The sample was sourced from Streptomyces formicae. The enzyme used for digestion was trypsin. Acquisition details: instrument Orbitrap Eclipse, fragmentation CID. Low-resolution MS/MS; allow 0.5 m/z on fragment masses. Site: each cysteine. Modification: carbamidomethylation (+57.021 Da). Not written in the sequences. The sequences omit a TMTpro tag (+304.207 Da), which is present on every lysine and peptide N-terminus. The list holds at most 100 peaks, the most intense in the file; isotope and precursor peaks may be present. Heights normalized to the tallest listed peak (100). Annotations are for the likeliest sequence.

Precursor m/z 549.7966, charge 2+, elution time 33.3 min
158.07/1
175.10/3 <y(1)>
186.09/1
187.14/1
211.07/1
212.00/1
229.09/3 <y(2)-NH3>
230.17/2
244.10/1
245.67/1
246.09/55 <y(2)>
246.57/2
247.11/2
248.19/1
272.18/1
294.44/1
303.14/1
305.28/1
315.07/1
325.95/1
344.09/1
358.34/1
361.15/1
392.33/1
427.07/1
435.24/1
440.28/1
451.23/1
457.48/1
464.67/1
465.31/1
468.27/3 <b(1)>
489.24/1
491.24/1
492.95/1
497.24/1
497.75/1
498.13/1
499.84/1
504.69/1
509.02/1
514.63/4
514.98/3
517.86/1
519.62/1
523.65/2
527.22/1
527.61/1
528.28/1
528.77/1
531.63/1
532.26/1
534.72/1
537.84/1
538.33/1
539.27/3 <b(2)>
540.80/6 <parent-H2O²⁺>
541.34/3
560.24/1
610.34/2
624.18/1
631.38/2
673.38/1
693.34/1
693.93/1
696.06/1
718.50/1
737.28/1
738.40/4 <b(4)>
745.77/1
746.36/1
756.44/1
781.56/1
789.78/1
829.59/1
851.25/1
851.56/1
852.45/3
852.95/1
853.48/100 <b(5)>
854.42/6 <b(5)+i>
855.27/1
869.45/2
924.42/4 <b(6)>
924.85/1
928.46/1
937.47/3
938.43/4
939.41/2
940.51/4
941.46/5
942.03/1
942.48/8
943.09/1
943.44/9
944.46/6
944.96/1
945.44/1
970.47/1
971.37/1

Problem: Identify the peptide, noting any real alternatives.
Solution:
1. YAAQDAR - 0.99